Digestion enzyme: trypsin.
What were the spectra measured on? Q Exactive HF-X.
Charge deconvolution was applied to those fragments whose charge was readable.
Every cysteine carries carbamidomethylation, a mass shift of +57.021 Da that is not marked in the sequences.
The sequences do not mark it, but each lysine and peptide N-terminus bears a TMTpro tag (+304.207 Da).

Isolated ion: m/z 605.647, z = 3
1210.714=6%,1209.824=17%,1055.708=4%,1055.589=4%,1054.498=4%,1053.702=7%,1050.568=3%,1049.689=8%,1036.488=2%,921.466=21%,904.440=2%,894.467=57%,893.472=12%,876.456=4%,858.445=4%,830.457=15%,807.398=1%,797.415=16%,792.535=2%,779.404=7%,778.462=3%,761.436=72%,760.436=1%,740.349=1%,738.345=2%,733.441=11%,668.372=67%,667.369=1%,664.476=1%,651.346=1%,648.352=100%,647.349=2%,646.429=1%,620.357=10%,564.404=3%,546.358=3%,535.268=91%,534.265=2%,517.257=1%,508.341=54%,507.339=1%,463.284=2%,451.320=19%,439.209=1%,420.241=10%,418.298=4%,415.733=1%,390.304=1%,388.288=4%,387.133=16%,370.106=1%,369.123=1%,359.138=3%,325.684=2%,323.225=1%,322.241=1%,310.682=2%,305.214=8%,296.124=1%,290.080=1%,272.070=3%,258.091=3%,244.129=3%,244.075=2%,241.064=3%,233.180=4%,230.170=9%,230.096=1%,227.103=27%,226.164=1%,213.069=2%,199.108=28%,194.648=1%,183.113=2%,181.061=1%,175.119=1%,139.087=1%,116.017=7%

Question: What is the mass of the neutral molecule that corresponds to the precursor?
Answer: Result 1813.919 Da; calc: (m/z − 1.00728) × 3.

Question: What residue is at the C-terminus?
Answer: That is lysine (K).

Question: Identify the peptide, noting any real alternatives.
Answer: DDILCPECGK (confidence 0.99)

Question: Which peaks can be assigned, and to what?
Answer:
b3	648.352
b2	535.268
b4	761.436
y3	668.372
y5	894.467
y2	508.341
int. PE-CO	199.108
int. PE	227.103
b5	921.466
y1	451.320
int. CPE	387.133
y4	797.415
a5	893.472
a4	733.441
b1	420.241
a3	620.357
cleaved tag	305.214
y4-H2O	779.404
y5-H2O	876.456
y6	1054.498
int. CP	258.091
int. EC-H2O	272.070
y6-H2O	1036.488
y3-NH3	651.346
int. EC	290.080
int. CPE-H2O	369.123
y1²⁺	226.164
int. CP-CO	230.096
b2-H2O	517.257